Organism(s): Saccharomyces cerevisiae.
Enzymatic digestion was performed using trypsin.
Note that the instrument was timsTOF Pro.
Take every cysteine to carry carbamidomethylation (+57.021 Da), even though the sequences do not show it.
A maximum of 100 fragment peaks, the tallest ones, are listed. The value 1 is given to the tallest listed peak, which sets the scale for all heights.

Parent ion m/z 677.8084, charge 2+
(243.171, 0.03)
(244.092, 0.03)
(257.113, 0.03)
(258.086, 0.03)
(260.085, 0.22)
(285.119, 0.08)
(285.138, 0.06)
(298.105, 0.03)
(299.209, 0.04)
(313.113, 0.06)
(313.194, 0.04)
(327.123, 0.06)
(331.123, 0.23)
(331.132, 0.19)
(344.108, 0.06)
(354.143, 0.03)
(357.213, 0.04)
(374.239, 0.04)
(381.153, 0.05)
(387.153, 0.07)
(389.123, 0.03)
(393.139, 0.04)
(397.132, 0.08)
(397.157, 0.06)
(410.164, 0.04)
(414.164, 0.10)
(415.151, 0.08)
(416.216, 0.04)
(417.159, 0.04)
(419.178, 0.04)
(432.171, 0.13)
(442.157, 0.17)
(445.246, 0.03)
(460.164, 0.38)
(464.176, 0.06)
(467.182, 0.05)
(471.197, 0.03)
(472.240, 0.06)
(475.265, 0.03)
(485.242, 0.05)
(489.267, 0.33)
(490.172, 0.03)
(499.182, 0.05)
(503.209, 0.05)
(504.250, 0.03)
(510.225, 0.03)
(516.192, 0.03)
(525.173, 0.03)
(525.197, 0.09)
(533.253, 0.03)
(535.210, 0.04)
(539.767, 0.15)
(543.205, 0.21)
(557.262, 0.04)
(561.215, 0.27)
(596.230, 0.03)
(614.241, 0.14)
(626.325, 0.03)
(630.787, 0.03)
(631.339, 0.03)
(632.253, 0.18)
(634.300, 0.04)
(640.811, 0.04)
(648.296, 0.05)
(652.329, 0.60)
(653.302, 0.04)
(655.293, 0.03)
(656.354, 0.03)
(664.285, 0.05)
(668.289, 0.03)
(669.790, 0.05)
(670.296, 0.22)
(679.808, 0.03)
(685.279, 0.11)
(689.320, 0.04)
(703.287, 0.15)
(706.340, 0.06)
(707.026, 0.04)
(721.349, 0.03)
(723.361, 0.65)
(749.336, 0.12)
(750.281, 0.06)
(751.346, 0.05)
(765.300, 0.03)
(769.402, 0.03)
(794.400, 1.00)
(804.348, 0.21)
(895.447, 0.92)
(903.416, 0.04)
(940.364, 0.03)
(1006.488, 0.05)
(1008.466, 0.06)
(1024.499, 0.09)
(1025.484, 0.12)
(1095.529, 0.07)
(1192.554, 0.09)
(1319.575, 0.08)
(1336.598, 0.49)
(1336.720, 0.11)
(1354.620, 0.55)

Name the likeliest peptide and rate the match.
SGDAETAAYDNIK
Probability correct: 99%

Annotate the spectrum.
374.24 (y3+) | 489.27 (y4+) | 652.33 (y5+) | 723.36 (y6+) | 794.40 (y7+) | 895.45 (y8+) | 1024.50 (y9+) | 1095.53 (y10+) | 634.30 (y12++) | 260.09 (b3+) | 331.12 (b4+) | 460.16 (b5+) | 561.22 (b6+) | 632.25 (b7+) | 703.29 (b8+) | 243.17 (y2-NH3+) | 357.21 (y3-NH3+) | 472.24 (y4-NH3+) | 706.34 (y6-NH3+) | 1006.49 (y9-H2O+) | 1192.55 (y11-H2O+) | 313.11 (b4-H2O+) | 442.16 (b5-H2O+) | 543.21 (b6-H2O+) | 614.24 (b7-H2O+) | 685.28 (b8-H2O+) | 432.17 (a5+) | 244.09 (int GDA) | 393.14 (int YDN) | 417.16 (int DAET) | 464.18 (int AYDN)